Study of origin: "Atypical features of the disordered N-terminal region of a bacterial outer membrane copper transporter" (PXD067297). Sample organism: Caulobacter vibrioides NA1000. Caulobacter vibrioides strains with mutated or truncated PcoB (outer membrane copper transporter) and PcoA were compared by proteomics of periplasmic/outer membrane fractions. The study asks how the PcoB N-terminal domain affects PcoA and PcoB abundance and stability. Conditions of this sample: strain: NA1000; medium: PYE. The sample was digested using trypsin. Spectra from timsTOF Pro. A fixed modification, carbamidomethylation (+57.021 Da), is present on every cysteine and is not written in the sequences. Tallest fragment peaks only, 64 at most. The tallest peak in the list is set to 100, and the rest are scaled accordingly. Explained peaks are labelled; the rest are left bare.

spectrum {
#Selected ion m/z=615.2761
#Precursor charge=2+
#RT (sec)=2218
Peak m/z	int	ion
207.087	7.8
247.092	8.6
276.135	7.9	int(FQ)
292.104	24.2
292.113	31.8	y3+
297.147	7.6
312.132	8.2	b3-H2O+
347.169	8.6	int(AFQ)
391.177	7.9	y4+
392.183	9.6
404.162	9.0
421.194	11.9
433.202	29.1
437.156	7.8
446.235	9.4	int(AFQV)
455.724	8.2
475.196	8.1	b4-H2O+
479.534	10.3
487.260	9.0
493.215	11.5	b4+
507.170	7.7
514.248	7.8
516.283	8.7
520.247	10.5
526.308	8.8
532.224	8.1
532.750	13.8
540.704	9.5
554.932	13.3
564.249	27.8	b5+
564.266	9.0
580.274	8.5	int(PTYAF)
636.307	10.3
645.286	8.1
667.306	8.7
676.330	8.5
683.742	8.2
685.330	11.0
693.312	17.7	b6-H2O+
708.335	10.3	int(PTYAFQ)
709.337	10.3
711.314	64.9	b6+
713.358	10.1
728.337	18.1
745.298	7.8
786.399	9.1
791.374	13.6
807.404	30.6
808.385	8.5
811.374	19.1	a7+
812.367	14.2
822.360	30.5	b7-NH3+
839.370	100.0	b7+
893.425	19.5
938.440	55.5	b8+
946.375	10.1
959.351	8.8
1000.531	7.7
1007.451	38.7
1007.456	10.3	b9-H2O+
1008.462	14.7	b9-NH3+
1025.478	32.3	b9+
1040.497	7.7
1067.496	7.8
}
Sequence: MPTYAFQVSGE
Reliability: 95%
Modifications: none
Molecular formula: C55H80N12O18S
Calculated mass: 1228.5434 Da
Intensity explained: 48%
Bond coverage: 6 of 10
Protein's organism: Caulobacter vibrioides
Precursor neutral mass: 1228.538 Da
Residues the ladder does not order: M1-Y4, G10-E11